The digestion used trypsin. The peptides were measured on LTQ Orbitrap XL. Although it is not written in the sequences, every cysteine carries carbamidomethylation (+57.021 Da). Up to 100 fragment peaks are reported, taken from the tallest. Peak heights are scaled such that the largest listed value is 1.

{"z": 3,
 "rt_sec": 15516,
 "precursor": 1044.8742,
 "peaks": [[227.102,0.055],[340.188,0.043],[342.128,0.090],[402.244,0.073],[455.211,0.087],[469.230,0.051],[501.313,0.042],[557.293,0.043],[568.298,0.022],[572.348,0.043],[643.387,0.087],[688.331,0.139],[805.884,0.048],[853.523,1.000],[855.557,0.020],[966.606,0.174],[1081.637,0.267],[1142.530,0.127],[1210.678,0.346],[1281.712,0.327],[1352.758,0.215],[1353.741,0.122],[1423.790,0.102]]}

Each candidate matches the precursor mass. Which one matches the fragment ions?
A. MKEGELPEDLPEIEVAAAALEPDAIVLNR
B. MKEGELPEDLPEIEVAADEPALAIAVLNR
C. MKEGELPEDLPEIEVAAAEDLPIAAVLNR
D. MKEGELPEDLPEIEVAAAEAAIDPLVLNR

MKEGELPEDLPEIEVAAAEDLPIAAVLNR, option C. Per candidate, the matched b and y ions number 9 for A, 9 for B, 14 for C and 10 for D.

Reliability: 0.99
Fragment annotation: 227.102 int. PE, 340.188 int. ELP, 342.128 int. PED, 402.244 y3, 455.211 int. LPED, 469.230 int. ELPE, 501.313 y4, 568.298 int. PEIEV, 572.348 y5, 643.387 y6, 688.331 b6, 805.884 b14++, 853.523 y8, 966.606 y9, 1081.637 y10, 1142.530 b10, 1210.678 y11, 1281.712 y12, 1352.758 y13, 1423.790 y14